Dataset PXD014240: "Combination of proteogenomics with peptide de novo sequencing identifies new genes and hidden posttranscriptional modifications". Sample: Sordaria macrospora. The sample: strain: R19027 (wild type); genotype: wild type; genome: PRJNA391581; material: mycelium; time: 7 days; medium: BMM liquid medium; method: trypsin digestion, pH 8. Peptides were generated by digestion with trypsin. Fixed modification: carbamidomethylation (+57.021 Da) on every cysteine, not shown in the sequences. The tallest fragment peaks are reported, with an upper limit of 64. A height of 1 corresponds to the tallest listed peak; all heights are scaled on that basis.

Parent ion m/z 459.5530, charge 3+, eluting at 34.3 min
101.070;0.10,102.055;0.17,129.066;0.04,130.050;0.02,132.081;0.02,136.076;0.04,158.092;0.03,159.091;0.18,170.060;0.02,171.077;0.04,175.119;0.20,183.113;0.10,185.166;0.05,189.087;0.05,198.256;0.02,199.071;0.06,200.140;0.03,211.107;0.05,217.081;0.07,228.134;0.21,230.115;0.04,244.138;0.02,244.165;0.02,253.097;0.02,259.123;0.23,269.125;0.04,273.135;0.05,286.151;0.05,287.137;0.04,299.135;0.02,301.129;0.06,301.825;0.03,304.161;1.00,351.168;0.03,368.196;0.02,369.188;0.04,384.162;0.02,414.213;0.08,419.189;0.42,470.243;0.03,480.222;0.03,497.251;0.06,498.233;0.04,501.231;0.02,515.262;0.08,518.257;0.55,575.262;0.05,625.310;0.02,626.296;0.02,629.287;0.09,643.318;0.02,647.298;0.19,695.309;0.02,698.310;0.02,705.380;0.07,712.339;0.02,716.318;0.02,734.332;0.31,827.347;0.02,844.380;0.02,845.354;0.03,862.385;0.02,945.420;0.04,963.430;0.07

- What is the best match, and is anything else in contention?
  LNWTQSEVDER, 99%

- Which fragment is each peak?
  * 101.070 = Imm-Q
* 102.055 = Imm-E
* 158.092 = y1-NH3
* 159.091 = Imm-W
* 175.119 = y1
* 189.087 = internal SE-CO
* 199.071 = internal SE-H2O
* 200.140 = a2
* 211.107 = b2-NH3
* 217.081 = internal SE
* 228.134 = b2
* 230.115 = internal TQ
* 273.135 = internal NW-CO
* 286.151 = y2-H2O
* 287.137 = y2-NH3
* 301.129 = internal NW
* 304.161 = y2
* 414.213 = b3
* 419.189 = y3
* 497.251 = b4-H2O
* 498.233 = b4-NH3
* 501.231 = y4-NH3
* 515.262 = b4
* 518.257 = y4
* 575.262 = y9++
* 625.310 = b5-H2O
* 626.296 = b5-NH3
* 629.287 = y5-H2O
* 643.318 = b5
* 647.298 = y5
* 712.339 = b6-H2O
* 716.318 = y6-H2O
* 734.332 = y6
* 844.380 = y7-H2O
* 862.385 = y7
* 945.420 = y8-H2O
* 963.430 = y8

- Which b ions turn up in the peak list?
  b2, b3, b4 and b5.